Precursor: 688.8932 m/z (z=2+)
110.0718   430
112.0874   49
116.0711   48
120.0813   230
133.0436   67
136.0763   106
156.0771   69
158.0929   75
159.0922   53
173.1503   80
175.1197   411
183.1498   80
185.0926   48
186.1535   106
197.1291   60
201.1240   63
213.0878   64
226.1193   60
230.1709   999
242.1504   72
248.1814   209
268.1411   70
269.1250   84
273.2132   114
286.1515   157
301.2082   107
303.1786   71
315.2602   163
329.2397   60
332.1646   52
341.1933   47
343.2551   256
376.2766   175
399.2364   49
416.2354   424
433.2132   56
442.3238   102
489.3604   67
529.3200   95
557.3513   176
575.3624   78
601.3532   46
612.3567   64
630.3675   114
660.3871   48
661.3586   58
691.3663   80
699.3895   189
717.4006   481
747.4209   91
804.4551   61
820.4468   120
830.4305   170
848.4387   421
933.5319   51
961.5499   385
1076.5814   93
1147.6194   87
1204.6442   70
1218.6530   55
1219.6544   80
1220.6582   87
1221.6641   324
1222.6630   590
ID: (tmt)-AN(deam)LTSMLIQR 0.99
Modifications: a TMT 6/10/11-plex tag on the N-terminus and deamidation on N2
Calculated monoisotopic mass: 1375.7696 Da
Bonds covered: 8 of 9
Neutral mass: 1375.772 Da
Order not shown by the fragments: none
Fragment annotation:
175.1197	y1
303.1786	y2
660.3871	y5
747.4209	y6
1076.5814	y9
301.2082	b1
416.2354	b2
529.3200	b3
630.3675	b4
717.4006	b5
848.4387	b6
158.0929	y1-NH3
286.1515	y2-NH3
399.2364	y3-NH3
612.3567	b4-H2O
699.3895	b5-H2O
830.4305	b6-H2O
273.2132	a1
820.4468	a6
332.1646	int SML
433.2132	int LTSM
112.0874	imm(R-NH3)
230.1709	tag ion

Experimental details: Sample species: Mus musculus. Conditions of this sample: strain: C57BL/6J; material: pancreatic islets.